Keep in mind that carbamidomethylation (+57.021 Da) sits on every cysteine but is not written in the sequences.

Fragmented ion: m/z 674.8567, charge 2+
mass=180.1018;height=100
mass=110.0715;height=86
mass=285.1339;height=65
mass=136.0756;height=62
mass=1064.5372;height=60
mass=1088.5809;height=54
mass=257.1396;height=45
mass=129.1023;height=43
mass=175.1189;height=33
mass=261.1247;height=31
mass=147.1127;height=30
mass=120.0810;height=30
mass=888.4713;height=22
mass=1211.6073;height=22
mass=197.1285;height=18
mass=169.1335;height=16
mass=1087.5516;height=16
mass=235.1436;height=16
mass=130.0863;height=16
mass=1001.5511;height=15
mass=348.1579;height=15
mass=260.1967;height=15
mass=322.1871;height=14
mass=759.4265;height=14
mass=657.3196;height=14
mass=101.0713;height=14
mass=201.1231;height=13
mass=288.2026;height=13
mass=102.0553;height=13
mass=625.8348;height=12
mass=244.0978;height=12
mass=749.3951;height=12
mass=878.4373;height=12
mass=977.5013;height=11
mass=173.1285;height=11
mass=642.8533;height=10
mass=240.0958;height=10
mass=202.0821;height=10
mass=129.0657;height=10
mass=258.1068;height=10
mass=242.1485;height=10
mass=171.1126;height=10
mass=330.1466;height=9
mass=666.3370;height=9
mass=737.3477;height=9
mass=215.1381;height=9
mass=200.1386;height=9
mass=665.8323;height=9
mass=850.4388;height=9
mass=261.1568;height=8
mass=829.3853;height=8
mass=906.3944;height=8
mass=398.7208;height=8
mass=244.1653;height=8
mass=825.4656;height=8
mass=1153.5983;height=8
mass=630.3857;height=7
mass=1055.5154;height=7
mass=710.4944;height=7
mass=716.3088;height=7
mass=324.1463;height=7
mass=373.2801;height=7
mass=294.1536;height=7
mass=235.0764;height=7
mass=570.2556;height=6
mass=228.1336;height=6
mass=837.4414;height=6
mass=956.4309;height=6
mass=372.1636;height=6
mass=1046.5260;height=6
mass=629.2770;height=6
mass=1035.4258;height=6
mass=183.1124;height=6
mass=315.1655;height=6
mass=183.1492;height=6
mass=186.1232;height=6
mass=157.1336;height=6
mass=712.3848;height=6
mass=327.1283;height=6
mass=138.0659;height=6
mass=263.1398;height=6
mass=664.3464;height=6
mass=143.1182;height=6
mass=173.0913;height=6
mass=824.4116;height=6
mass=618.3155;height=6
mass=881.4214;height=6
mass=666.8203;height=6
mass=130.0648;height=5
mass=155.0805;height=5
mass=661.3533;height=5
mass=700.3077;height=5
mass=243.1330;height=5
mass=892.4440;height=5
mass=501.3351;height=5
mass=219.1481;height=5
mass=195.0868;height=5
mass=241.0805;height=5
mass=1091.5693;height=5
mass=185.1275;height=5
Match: LM(+15.99)SLEEEQILK
P(correct): 0.99
Could also be: none found
Calculated monoisotopic mass: 1347.6956 Da; Error: +2.4 ppm; Bonds covered: 10 of 10; Order not fixed by the main ion series: none
Peaks accounted for: 101.0713 is immonium Q | 102.0553 is immonium E | 129.1023 is y1-H2O | 130.0863 is y1-NH3 | 147.1127 is y1 | 197.1285 is b2-CH4SO | 260.1967 is y2 | 261.1247 is b2 | 330.1466 is b3-H2O | 348.1579 is b3 | 373.2801 is y3 | 501.3351 is y4 | 618.3155 is y10 2+ | 630.3857 is y5 | 642.8533 is prec-CH4SO 2+ | 666.3370 is prec-NH3 2+ | 759.4265 is y6 | 888.4713 is y7 | 1001.5511 is y8 | 1088.5809 is y9

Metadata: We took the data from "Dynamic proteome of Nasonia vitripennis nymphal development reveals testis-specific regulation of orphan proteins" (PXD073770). Organism(s): Nasonia vitripennis. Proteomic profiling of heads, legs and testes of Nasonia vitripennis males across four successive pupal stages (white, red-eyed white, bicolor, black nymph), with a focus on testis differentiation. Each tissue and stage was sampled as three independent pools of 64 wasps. Enzyme used for proteolysis: trypsin. Spectrometer: Q Exactive HF.